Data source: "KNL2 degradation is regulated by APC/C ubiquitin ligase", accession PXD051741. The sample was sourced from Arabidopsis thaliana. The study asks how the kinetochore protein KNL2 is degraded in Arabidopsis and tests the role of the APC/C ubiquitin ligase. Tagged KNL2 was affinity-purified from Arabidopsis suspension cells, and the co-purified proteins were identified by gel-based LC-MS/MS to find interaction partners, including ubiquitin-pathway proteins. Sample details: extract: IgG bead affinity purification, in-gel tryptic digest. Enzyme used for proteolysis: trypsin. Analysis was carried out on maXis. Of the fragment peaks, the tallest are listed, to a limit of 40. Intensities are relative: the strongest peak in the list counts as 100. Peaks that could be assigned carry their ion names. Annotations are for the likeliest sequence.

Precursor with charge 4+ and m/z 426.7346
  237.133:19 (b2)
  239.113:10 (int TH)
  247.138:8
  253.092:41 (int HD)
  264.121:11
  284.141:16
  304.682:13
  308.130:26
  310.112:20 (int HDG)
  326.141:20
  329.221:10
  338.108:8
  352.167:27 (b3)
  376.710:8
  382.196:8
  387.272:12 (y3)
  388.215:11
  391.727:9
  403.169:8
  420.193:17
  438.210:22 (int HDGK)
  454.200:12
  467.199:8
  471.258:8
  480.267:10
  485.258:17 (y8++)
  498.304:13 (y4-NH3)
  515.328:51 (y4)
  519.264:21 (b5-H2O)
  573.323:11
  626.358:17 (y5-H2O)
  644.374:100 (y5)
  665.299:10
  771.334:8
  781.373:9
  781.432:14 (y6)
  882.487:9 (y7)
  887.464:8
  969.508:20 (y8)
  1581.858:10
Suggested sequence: VHDGKVVSTHEQVLR
How sure: confident, 99%
Could also be: none found
Monoisotopic mass: 1702.9115 Da; Intensity explained: 61%; Cleavages seen: 8 of 14; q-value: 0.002; Protein: Keratin, type I cytoskeletal 14 (KRT14, P02533); Position in protein: 455-469; Taxon: Homo sapiens; Neutral mass: 1702.909 Da; Termini: one end was not made by the enzyme; Residues whose order the peaks leave open: V1-H2, G4-V7, V13-R15